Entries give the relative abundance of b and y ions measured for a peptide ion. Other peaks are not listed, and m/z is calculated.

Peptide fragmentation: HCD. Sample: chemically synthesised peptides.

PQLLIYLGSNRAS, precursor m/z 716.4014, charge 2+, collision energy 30
226.12: 100 b2
333.19: 2 y3
339.20: 93 b3
447.23: 3 y4
452.29: 60 b4
534.26: 7 y5
565.37: 18 b5
591.28: 50 y6
628.36: 3 b11^2+
663.88: 3 b12^2+
704.37: 34 y7
728.43: 11 b6
841.52: 3 b7
867.43: 90 y8
980.52: 59 y9
1093.60: 38 y10
1206.68: 43 y11
1334.74: 4 y12

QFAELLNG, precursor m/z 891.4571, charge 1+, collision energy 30
190.08: 24 y2
276.13: 59 b2
303.17: 15 y3
347.17: 69 b3
476.21: 100 b4
589.30: 66 b5
702.38: 12 b6
816.43: 5 b7

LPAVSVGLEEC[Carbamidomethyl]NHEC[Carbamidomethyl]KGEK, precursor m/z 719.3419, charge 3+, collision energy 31
147.11: 34 y1
211.14: 49 b2
276.16: 6 y2
282.18: 49 b3
333.18: 22 y3
381.25: 16 b4
444.21: 6 y7^2+
461.27: 9 y4
581.24: 6 y9^2+
621.30: 18 y5
710.29: 13 y11^2+
750.35: 21 y6
766.83: 10 y12^2+
795.34: 93 y13^2+
844.87: 38 y14^2+
887.40: 15 y7
888.39: 100 y15^2+
912.42: 26 b16^2+
937.92: 53 y16^2+
973.44: 53 y17^2+
1001.45: 6 y8
1021.97: 24 y18^2+
1161.48: 10 y9
1290.52: 12 y10
1419.56: 10 y11
1589.67: 7 y13

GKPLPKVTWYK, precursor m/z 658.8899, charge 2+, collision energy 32
147.11: 38 y1
186.12: 35 b2
283.18: 6 b3
310.18: 13 y2
396.26: 8 b4
412.74: 3 y6^2+
461.26: 41 y7^2+
496.26: 8 y3
517.81: 6 y8^2+
566.33: 51 y9^2+
597.30: 15 y4
696.37: 12 y5
824.47: 8 y6
921.52: 100 y7
1007.60: 4 b9
1034.60: 10 y8
1131.66: 33 y9

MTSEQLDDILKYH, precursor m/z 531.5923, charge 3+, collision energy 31
156.08: 100 y1
233.10: 20 b2
280.66: 1 y4^2+
319.14: 20 y2
337.21: 3 y5^2+
394.72: 5 y6^2+
447.24: 17 y3
449.17: 1 b4
452.23: 5 y7^2+
508.77: 7 y8^2+
560.32: 20 y4
572.80: 11 y9^2+
577.23: 2 b5
637.32: 15 y10^2+
673.40: 9 y5
680.84: 39 y11^2+
731.36: 27 y12^2+
788.43: 10 y6
903.46: 18 y7
1016.54: 12 y8
1144.60: 3 y9